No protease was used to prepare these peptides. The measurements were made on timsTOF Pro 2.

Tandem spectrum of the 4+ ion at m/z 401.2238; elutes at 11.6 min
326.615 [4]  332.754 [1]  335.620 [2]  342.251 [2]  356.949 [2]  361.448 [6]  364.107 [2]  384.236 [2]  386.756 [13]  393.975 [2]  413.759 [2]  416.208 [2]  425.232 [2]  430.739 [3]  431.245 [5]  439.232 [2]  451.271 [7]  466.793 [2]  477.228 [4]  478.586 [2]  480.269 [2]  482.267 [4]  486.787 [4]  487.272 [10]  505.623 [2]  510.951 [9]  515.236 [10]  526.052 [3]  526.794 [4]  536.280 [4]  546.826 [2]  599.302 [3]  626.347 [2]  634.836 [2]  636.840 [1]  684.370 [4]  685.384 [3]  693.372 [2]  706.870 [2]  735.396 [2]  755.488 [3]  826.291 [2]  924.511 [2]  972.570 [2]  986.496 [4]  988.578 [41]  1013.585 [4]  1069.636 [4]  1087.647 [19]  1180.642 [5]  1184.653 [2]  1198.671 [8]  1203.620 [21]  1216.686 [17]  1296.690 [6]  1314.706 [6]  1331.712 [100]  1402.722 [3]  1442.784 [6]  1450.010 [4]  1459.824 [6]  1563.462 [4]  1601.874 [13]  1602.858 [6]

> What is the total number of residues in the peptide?
The peptide has 14 residues.

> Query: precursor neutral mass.
Multiplying (m/z − 1.00728) by 4 gives a neutral mass of 1600.866 Da.

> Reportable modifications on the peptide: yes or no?
No.

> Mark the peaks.
386.756,y6++
988.578,y8
1087.647,y9
1216.686,y10
1331.712,y11
487.272,y12+++
510.951,y13+++
515.236,b5
1069.636,y9-H2O
1198.671,y10-H2O
1442.784,y12-NH3
1601.874,p
1602.858,p M+1

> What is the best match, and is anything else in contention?
AAKDEVSESRRLLK [confident, 99%]

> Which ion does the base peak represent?
Peak m/z 1331.712 -> y11: the last 11 residues (DEVSESRRLLK), charge 1+.

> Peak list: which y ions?
y6, y8, y9, y10, y11, y12 and y13.

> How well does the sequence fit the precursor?
Calculated m/z: 401.2297; error: -14.7 ppm.

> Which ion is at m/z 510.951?
Ion: y13+++. m/z: 510.951. Corresponds to the last 13 residues (AKDEVSESRRLLK), charge 3+.